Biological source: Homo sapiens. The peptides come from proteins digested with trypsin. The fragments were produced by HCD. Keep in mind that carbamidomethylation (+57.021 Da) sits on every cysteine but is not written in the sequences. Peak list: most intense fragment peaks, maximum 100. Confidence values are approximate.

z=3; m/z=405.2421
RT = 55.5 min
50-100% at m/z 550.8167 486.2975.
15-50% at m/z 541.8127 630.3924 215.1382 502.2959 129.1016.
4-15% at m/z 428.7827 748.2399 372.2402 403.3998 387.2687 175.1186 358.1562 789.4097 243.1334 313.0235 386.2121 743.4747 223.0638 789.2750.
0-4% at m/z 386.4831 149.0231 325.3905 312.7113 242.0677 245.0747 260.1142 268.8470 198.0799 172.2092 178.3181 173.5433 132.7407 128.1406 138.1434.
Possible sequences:
* LQ(+0.98)DLIKDVLR - 0.99
Modified residues: deamidation on Q2 | Chemical formula: C54H96N14O17 | Calculated monoisotopic mass: 1212.7078 Da | Mass error: -2.7 ppm | Share of listed intensity explained: 76% | Bond coverage: 8 of 9 | Protein's organism: Homo sapiens | Precursor neutral mass: 1212.704 Da
Fragment annotation: 175.1186 -> y1; 387.2687 -> y3; 502.2959 -> y4; 630.3924 -> y5; 743.4747 -> y6; 372.2402 -> y6(2+); 428.7827 -> y7(2+); 486.2975 -> y8(2+); 550.8167 -> y9(2+); 243.1334 -> b2; 358.1562 -> b3; 541.8127 -> y9-18(2+); 215.1382 -> a2; 245.0747 -> Q(+0.98)D internal